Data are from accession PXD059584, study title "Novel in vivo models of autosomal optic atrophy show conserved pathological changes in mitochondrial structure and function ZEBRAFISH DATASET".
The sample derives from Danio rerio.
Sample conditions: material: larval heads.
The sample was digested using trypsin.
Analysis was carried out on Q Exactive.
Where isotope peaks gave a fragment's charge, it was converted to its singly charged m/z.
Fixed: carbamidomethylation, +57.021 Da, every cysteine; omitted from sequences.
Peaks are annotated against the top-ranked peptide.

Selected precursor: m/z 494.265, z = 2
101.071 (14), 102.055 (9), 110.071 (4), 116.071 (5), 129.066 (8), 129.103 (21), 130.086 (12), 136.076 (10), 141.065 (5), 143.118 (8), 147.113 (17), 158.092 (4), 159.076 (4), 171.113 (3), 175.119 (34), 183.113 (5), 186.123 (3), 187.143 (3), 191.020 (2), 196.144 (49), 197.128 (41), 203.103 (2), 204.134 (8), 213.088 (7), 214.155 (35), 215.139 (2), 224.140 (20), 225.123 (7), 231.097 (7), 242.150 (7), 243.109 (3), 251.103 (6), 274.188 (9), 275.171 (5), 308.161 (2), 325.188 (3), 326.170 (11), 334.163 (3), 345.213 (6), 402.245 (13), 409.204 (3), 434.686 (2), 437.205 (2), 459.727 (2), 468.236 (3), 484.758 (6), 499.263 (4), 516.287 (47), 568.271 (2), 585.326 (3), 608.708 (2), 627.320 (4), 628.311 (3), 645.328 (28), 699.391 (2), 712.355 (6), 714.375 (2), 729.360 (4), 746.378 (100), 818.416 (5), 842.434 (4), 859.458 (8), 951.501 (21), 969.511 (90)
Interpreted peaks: 175.119 [y(1)], 274.188 [y(2)], 402.245 [y(3)], 516.287 [y(4)], 645.328 [y(5)], 746.378 [y(6)], 859.458 [y(7)], 242.150 [b(2)], 158.092 [y(1)-NH3], 499.263 [y(4)-NH3], 627.320 [y(5)-H2O], 842.434 [y(7)-NH3], 224.140 [b(2)-H2O], 225.123 [b(2)-NH3], 325.188 [b(3)-H2O], 326.170 [b(3)-NH3], 568.271 [b(5)-H2O], 101.071 [a(1)], 214.155 [a(2)], 187.143 [internal IT-CO], 197.128 [internal IT-H2O], 203.103 [internal TE-CO], 213.088 [internal TE-H2O], 215.139 [internal IT], 231.097 [internal TE], 243.109 [internal NQ], 102.055 [imm E]
Call: QITENQVR [80%] / QLTENQVR [20%]
The sequence fits with Ile and with Leu.
Observed mass: 986.515 Da